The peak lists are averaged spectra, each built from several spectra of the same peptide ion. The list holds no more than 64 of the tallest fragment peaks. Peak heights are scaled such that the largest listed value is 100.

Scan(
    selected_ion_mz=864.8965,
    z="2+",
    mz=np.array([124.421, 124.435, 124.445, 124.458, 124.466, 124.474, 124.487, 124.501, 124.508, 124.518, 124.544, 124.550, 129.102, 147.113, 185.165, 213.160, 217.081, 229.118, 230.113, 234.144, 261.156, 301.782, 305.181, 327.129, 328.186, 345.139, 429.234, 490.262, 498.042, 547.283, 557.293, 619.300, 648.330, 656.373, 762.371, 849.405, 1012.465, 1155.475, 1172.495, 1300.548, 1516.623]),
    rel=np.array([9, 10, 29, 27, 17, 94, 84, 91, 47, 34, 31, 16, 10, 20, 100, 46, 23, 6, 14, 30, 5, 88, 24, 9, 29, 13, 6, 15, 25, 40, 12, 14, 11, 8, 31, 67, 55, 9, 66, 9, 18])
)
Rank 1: VLDTQC(+57.02)YSNTGGQASK
Probability correct: 0.99
Competing matches: nothing close
Chemical formula: C70H113N21O28S
Backbone bonds with an ion: 13 of 15
Protein match: Probable pyruvate-flavodoxin oxidoreductase (ydbK, P52647)
Protein positions: 988-1003
Order taken from the database: V1-L2, G12-Q13
Fragment annotation: 185.165 [a2], 849.405 [y9], 1172.495 [y11], 1012.465 [y10], 213.160 [b2], 547.283 [y6], 762.371 [y8], 234.144 [y2], 328.186 [b3], 305.181 [y3], 217.081 [int. DT], 147.113 [y1], 1516.623 [y14], 490.262 [y5], 230.113 [int. TQ], 345.139 [int. DTQ], 557.293 [b5], 648.330 [y7], 129.102 [y1-H2O], 1300.548 [y12], 327.129 [int. DTQ-H2O], 1155.475 [y11-NH3], 229.118 [int. LD], 429.234 [b4]

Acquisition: The sample was sourced from Escherichia coli. The spectra were recorded with HCD fragmentation.